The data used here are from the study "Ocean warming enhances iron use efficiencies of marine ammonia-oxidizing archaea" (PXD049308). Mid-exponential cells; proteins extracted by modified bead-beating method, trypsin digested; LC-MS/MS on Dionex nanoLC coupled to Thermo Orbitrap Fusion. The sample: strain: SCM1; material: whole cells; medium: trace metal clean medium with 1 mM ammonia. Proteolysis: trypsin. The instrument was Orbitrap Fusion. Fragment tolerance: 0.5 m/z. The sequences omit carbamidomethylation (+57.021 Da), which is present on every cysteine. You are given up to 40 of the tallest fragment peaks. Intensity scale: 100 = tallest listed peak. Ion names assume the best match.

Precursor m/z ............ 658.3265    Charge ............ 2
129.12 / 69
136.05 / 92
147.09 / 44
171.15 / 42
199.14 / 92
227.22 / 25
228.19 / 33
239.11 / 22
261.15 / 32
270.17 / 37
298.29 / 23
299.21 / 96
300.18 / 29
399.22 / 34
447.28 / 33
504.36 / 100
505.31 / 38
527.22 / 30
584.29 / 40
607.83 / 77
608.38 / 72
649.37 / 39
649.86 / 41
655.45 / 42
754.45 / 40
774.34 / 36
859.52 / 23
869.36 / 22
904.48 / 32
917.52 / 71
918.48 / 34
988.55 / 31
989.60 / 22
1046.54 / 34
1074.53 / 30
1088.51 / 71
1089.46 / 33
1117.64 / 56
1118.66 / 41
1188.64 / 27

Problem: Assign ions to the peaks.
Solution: 147.09 y1 +K; 261.15 y2 +N; 447.28 y3 +W; 584.29 y4 +H; 655.45 y5 +A; 754.45 y6 +V; 917.52 y7 +Y; 1046.54 y8 +E; 1117.64 y9 +A; 607.83 y10 2+ +P; 199.14 b2 +TP; 270.17 b3 +A; 399.22 b4 +E; 869.36 b8; 129.12 y1-H2O; 171.15 a2; 649.37 precursor-H2O 2+; 136.05 Y immonium; 918.48 y7 iso1; 1118.66 y9 iso1

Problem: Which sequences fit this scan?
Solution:
1) TPAEYVAHWNK [99%]

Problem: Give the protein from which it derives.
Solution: Methionine--tRNA ligase (metG, A9A2E8), residues 67 to 77.

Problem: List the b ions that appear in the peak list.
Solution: b2, b3, b4 and b8.

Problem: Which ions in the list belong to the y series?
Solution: y1, y2, y3, y4, y5, y6, y7, y8, y9 and y10.